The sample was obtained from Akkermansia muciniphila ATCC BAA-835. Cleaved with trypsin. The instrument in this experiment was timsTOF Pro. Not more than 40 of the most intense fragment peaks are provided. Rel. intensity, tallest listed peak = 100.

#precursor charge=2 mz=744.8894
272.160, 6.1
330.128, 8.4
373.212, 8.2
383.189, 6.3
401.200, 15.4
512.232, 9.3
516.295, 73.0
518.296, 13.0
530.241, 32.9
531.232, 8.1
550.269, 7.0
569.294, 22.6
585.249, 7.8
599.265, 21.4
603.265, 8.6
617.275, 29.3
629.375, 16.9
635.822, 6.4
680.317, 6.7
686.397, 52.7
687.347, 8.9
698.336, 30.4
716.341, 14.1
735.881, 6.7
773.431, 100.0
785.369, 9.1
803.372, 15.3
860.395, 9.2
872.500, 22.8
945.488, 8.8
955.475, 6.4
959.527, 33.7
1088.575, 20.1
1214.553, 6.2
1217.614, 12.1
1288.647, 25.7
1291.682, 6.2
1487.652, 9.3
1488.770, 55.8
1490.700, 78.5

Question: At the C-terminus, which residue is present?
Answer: R, arginine.

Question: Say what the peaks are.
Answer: {"516.295": "y4", "629.375": "y5", "686.397": "y6", "773.431": "y7", "872.500": "y8", "959.527": "y9", "1088.575": "y10", "1217.614": "y11", "1288.647": "y12", "272.160": "b3", "401.200": "b4", "530.241": "b5", "617.275": "b6", "716.341": "b7", "803.372": "b8", "860.395": "b9", "635.822": "y12-H2O(2+)", "383.189": "b4-H2O", "512.232": "b5-H2O", "599.265": "b6-H2O", "698.336": "b7-H2O", "785.369": "b8-H2O", "955.475": "b10-H2O", "735.881": "precursor-H2O(2+)", "1488.770": "precursor", "330.128": "internal-AEE"}

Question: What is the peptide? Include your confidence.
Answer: SIAEESVSGLPMIR (99%)

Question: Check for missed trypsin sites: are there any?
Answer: None were missed.